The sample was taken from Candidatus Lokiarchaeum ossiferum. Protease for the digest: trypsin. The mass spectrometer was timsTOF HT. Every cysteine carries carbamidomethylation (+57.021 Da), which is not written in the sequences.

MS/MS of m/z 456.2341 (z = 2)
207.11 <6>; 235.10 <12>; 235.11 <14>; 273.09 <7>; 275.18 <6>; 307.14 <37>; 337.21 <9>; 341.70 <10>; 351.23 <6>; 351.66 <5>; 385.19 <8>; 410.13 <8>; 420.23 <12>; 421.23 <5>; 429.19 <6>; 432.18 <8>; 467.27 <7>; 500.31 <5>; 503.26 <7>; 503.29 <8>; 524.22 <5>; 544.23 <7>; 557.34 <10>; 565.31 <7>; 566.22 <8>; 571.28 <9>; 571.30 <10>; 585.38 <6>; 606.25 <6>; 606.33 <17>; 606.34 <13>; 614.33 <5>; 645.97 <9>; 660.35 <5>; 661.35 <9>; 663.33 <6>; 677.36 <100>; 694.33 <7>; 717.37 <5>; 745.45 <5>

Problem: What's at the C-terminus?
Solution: The residue is lysine (K).

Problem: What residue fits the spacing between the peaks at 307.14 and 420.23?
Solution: Gap: 113.09 | Match: leucine or isoleucine (L/I) | Residue mass: 113.08

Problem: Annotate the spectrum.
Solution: 307.14 -> y2 | 420.23 -> y3 | 606.33 -> y5 | 677.36 -> y6 | 235.11 -> b2

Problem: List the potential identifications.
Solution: SFASVICK, probability 95%

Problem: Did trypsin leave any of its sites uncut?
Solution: Zero missed sites.

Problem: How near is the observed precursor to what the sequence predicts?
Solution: Taking 456.2364 as the calculated m/z, the error equals -5.0 ppm.